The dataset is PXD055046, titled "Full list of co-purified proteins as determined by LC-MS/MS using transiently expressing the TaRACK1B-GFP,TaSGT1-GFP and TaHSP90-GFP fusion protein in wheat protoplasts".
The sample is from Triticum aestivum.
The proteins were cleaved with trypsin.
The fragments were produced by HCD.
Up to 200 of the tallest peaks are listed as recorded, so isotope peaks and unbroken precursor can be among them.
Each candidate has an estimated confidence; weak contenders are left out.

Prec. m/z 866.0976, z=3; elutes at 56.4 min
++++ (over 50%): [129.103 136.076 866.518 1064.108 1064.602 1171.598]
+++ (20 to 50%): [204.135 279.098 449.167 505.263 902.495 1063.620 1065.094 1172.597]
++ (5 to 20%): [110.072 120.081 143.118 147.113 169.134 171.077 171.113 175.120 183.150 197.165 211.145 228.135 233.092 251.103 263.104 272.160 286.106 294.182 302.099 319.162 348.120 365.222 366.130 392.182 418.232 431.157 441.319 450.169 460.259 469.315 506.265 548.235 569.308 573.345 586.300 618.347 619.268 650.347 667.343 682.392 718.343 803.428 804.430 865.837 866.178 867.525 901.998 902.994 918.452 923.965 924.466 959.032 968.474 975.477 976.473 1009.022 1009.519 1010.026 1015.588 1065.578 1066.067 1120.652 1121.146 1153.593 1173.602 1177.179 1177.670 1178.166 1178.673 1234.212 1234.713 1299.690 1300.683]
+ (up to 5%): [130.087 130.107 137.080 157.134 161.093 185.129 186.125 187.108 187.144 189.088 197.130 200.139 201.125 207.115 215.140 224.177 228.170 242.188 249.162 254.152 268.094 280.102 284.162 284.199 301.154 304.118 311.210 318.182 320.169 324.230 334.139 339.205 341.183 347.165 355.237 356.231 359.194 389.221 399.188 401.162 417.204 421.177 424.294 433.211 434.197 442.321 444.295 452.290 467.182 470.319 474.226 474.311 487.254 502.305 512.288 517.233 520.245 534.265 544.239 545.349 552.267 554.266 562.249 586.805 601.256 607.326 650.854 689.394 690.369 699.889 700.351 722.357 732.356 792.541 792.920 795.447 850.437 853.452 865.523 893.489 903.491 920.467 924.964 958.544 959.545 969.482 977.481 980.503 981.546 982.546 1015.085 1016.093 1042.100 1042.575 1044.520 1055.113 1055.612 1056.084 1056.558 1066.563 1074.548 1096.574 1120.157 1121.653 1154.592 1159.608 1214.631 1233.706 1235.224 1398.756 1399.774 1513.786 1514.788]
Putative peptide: YDSTLGIFDADVKPVGDNAISVDGK 99%
PTMs: none
Molecular formula: C114H178N28O41
Theoretical neutral mass: 2595.2704 Da
Share of listed intensity explained: 46%
Cleavages seen: 23 of 24
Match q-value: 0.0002
Residues the ladder does not order: Y1-D2
Peak assignments:
Imm-Y: 136.076
y1-H2O: 129.103
y12: 1171.598
b2: 279.098
y12 isotope: 1172.597
b4-H2O: 449.167
y2: 204.135
y5: 505.263
y3: 319.162
y8: 803.428
y10: 975.477
Imm-F: 120.081
a2: 251.103
y20^2 isotope: 1009.519
y20^2: 1009.022
y13: 1299.690
y18^2: 923.965
y1: 147.113
b6-H2O: 619.268
y18^2 isotope: 924.466
b3-H2O: 348.120
y12 2nd isotope: 1173.602
internal-LG-CO: 143.118
internal-DAD: 302.099
y10 isotope: 976.473
y13 isotope: 1300.683
b3: 366.130
internal-TLG: 272.160
y13^2: 650.347
y4: 418.232
internal-LG: 171.113
y20^2 2nd isotope: 1010.026
internal-ST-H2O: 171.077
y8 isotope: 804.430
y12-H2O: 1153.593
internal-FD: 263.104
y6: 618.347
y9: 918.452
internal-PV-CO: 169.134
y12^2: 586.300
b4-H2O isotope: 450.169
y5 isotope: 506.265
internal-STLG: 359.194
Imm-Y isotope: 137.080
b2 isotope: 280.102
internal-VK: 228.170
y14: 1398.756
internal-PV: 197.130
y7: 689.394
b5-H2O: 562.249
internal-VKPV: 424.294
y1-NH3: 130.087
y12^2 isotope: 586.805
y18^2 2nd isotope: 924.964
internal-TL-CO: 187.144
y2-NH3: 187.108
y19^2: 980.503
internal-FDA: 334.139
y12-H2O isotope: 1154.592
y16^2: 792.920
y11: 1074.548
b7-H2O: 732.356
y15: 1513.786
internal-TL: 215.140
internal-AI: 185.129
y15 isotope: 1514.788
y23^2: 1159.608
internal-GIFD: 433.211
internal-IS: 201.125
y2-H2O: 186.125
internal-ST: 189.088
y17^2: 850.437
internal-GIF: 318.182
y14^2: 699.889
internal-LGI: 284.199
b4: 467.182
y5-H2O: 487.254
y13^2 isotope: 650.854
internal-ST-CO: 161.093
y21-H2O^2: 1056.558
internal-PVG: 254.152
y1-H2O isotope: 130.107
y3 isotope: 320.169
y10 2nd isotope: 977.481
internal-AI-CO: 157.134
y3-H2O: 301.154